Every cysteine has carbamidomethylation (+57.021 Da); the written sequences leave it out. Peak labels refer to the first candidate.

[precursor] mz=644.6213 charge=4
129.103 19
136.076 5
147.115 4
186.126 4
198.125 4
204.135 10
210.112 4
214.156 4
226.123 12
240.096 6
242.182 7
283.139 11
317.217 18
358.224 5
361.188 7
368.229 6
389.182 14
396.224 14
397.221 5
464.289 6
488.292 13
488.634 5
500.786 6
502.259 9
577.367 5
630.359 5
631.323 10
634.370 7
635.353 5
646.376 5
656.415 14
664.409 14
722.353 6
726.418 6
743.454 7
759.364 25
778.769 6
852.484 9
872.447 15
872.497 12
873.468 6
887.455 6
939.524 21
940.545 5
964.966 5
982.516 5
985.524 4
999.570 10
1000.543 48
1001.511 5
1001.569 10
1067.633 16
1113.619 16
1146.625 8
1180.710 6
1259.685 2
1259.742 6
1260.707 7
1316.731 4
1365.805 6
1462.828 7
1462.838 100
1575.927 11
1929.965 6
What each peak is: 129.10 [y1-H2O]; 136.08 [Y immonium]; 147.12 [y1]; 204.14 [y2]; 242.18 [b2]; 283.14 [internal-PGQ]; 317.22 [y3]; 389.18 [internal-PQY]; 396.22 [internal-QLPG]; 464.29 [y4]; 488.29 [y13^3+]; 500.79 [b8^2+]; 577.37 [y5]; 630.36 [b5]; 646.38 [y11-NH3^2+]; 664.41 [y6]; 726.42 [b6-NH3]; 743.45 [b6]; 759.36 [internal-PQYLEQ]; 778.77 [y20^3+]; 852.48 [y15^2+]; 872.50 [b7]; 939.52 [y8]; 1000.54 [b8]; 1067.63 [y9]; 1113.62 [b9]; 1180.71 [y10]; 1365.81 [y12]; 1462.84 [y13]; 1575.93 [y14]
Call: LKPQYLEQLPGQLKQFSLFLGK - 99%
Mods: none | Chemical formula: C123H195N29O31 | Intensity explained: 67% | Cleavages seen: 16 of 21 | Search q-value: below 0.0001

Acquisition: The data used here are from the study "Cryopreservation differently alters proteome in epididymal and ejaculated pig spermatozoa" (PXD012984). This one is from Sus scrofa domesticus. Recorded for this sample: material: spermatozoa. Cleavage enzyme: trypsin. What were the spectra measured on? TripleTOF 5600.